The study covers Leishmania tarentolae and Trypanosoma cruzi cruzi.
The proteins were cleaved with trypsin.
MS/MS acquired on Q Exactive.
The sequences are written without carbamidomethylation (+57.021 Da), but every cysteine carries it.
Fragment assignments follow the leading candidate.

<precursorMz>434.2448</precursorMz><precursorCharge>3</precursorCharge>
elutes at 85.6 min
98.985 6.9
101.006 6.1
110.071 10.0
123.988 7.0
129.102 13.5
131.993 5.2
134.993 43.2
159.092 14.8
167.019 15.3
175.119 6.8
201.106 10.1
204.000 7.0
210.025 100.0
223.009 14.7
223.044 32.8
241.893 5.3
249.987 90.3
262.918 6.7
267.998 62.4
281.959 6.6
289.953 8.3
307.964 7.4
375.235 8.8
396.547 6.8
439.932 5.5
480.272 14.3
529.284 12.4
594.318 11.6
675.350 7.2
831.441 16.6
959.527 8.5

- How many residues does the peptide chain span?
  11 residues.

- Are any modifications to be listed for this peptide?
  None.

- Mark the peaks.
  159.092 = imm. W | 175.119 = y1+ | 375.235 = y3+ | 396.547 = y10+++ | 480.272 = y8++ | 594.318 = y10++ | 675.350 = y5+ | 831.441 = y7+ | 959.527 = y8+

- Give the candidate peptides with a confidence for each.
  LPMKGVNWVTR - 99%